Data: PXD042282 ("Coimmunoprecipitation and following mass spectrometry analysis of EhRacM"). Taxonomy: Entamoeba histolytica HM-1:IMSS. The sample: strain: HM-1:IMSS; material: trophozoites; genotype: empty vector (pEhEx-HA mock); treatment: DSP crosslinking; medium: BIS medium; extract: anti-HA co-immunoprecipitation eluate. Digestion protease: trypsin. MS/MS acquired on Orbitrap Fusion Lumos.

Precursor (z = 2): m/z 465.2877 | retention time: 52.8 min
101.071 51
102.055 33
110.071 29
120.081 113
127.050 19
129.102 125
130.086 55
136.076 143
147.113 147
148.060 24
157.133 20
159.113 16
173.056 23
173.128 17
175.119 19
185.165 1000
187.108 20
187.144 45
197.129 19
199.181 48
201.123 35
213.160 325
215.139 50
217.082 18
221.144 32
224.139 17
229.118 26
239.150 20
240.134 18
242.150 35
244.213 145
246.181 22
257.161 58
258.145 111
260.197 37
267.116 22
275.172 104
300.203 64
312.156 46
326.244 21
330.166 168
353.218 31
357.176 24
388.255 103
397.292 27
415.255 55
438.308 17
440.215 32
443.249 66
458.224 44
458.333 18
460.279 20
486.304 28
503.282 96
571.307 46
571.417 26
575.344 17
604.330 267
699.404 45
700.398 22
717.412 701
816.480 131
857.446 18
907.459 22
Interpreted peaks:
y1	147.113
y2	275.172
y3	388.255
y4	503.282
y5	604.330
y6	717.412
y7	816.480
b2	213.160
b3	326.244
y1-H2O	129.102
y1-NH3	130.086
y2-H2O	257.161
y2-NH3	258.145
y6-H2O	699.404
a2	185.165
int LT-CO	187.144
int LT-H2O	197.129
int DL-CO	201.123
int LT	215.139
int TD	217.082
int DL	229.118
int LQ	242.150
int LTD-H2O	312.156
int LTD	330.166
int DLQ	357.176
int LTDL	443.249
int TDLQ	458.224
immonium Q	101.071
ID: LVLTDLQK [99%]
Modified residues: none | Molecular formula: C42H76N10O13 | Monoisotopic mass: 928.5593 Da | Error: +1.6 ppm | Share of listed intensity explained: 75% | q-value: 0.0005 | Species: Entamoeba histolytica | Residues whose order the peaks leave open: none